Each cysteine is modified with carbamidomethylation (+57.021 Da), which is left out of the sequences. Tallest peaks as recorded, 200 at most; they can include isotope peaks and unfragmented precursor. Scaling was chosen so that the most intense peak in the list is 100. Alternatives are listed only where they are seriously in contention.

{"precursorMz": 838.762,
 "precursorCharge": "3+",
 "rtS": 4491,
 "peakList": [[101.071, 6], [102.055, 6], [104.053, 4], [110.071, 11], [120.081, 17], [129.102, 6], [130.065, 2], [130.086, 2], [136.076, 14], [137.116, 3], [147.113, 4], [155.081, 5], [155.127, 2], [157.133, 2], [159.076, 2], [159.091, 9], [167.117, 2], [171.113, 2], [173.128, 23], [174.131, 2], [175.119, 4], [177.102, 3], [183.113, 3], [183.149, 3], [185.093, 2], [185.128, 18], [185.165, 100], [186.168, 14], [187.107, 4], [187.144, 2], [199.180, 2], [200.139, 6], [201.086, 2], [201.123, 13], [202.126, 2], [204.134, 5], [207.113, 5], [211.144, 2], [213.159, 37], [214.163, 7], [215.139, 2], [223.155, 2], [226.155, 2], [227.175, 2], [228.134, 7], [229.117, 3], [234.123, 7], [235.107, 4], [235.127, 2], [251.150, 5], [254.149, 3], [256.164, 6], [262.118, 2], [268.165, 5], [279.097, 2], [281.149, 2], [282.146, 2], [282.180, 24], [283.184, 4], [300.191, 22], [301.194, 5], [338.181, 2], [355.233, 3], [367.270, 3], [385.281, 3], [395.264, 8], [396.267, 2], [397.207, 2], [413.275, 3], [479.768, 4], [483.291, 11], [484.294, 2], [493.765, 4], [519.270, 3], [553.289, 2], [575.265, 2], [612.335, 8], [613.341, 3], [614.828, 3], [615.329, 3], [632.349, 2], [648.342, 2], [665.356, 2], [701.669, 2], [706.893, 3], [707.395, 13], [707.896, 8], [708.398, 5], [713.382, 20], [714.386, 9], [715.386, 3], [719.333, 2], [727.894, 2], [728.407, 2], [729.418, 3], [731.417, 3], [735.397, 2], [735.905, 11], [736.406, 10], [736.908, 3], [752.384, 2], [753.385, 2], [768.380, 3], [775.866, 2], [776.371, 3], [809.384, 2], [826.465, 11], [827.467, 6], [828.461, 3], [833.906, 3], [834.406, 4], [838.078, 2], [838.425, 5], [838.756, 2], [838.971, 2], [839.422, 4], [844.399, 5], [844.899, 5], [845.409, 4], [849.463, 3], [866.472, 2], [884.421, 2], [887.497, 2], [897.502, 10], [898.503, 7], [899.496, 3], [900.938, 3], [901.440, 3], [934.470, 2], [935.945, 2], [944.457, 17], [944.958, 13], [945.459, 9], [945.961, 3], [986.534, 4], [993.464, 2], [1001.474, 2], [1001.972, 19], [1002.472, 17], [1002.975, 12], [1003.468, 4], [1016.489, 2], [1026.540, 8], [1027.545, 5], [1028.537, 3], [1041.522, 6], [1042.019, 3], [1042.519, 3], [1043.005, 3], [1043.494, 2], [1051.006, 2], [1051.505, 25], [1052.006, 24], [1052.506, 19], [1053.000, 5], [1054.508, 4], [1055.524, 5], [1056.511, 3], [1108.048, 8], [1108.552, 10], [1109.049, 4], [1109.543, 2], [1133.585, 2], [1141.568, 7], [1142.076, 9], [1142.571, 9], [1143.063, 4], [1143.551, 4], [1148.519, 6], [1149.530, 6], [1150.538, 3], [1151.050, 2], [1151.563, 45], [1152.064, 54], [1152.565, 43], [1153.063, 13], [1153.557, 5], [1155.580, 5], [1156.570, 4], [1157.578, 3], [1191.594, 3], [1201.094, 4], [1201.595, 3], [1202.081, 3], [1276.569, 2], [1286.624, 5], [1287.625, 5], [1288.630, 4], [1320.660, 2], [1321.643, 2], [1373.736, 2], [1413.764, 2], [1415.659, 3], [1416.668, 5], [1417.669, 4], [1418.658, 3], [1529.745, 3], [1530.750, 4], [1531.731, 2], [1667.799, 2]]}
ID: LVSIVDSLHLEM[Dioxidation]EEALTEQVAR - 40%
Neutral mass: 2513.264 Da
Peak annotations:
mz,ion
101.071,Imm-Q
102.055,Imm-E
104.053,Imm-M
110.071,Imm-H
157.133,int(AL-CO)
171.113,int(VA)
173.128,int(SI-CO)
174.131,int(SI-CO) 13C
175.119,y1
183.113,int(SI-H2O)
185.128,int(AL)
185.165,a2
186.168,a2 13C
187.107,int(VS)
187.144,int(LT-CO)
200.139,int(QV-CO)
201.086,int(EA)
201.123,int(SI)
202.126,int(SI) 13C
213.159,b2
214.163,b2 13C
215.139,int(LT)
223.155,int(LH-CO)
228.134,int(QV)
251.150,int(LH)
282.180,b3-H2O
283.184,b3-H2O 13C
300.191,b3
301.194,b3 13C
338.181,int(SLH)
385.281,a4
395.264,b4-H2O
396.267,b4-H2O 13C
413.275,b4
719.333,y12 2+
775.866,y13 2+
776.371,y13 2+ 13C
844.399,y14 2+
844.899,y14 2+ 13C
887.497,y8
900.938,y15 2+
901.440,y15 2+ 13C
935.945,y16-NH3 2+
944.457,y16 2+
944.958,y16 2+ 13C
945.459,y16 2+ 13C2
945.961,y16 2+ 13C3
993.464,y17-NH3 2+
1001.972,y17 2+
1002.472,y17 2+ 13C
1002.975,y17 2+ 13C2
1003.468,y17 2+ 13C3
1051.505,y18 2+
1052.006,y18 2+ 13C
1052.506,y18 2+ 13C2
1053.000,y18 2+ 13C3
1108.048,y19 2+
1108.552,y19 2+ 13C
1109.049,y19 2+ 13C2
1109.543,y19 2+ 13C3
1151.563,y20 2+
1152.064,y20 2+ 13C
1152.565,y20 2+ 13C2
1153.063,y20 2+ 13C3
1201.094,y21 2+
1201.595,y21 2+ 13C

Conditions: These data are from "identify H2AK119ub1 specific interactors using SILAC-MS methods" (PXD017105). Derived from Homo sapiens. The sample: strain: HEK293T; material: nuclear extract pull-down; extract: mononucleosome pull-down, in-gel digest; bait: H2AK119ub1 mononucleosome and unmodified H2A mononucleosome mixed. The digest was prepared with trypsin. Measured on Q Exactive (HCD).